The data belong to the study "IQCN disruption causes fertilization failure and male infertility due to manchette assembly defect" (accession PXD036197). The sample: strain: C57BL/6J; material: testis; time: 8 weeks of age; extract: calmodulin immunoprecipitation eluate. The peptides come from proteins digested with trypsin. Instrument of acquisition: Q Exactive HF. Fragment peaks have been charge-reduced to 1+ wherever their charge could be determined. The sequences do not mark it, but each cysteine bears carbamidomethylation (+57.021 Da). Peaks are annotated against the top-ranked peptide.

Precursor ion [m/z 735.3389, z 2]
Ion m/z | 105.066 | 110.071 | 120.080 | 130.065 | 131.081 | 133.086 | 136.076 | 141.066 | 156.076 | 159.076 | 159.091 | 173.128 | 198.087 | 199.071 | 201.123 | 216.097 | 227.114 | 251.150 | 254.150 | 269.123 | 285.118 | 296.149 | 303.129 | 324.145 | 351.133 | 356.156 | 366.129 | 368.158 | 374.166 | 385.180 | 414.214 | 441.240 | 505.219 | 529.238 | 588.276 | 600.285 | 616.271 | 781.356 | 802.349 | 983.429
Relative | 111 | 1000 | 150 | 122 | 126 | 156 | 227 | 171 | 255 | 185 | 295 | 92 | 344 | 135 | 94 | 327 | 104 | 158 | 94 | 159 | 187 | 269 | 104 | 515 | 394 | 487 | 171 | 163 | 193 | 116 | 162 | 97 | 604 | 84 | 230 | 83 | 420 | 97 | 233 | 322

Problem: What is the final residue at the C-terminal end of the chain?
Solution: That is tyrosine (Y).

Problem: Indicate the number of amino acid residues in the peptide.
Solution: Residues: 12.

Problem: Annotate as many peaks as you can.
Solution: {"110.071": "imm H", "131.081": "a2", "136.076": "imm Y", "141.066": "b2-H2O", "159.076": "b2", "159.091": "imm W", "173.128": "int. SI-CO", "198.087": "int. SQ-H2O", "201.123": "int. SI", "216.097": "int. SQ", "251.150": "int. LH", "269.123": "b3-H2O", "285.118": "int. SQS-H2O", "296.149": "int. HW-CO", "303.129": "int. SQS", "324.145": "int. HW", "356.156": "b4-H2O", "366.129": "int. SDY", "368.158": "y2", "374.166": "b4", "414.214": "int. YLH", "505.219": "y3", "529.238": "int. DYLH", "781.356": "y5", "983.429": "y7"}

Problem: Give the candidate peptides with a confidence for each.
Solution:
1. ASQSISDYLHWY: 0.99

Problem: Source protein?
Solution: B2 12-1 anti-human butyrylcholinesterase (BChE) light chain variable region (A0A0M4KPD8), residues 25 to 36; it is shared, with other genes numbering 1.

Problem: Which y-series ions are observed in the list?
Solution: y2, y3, y5 and y7.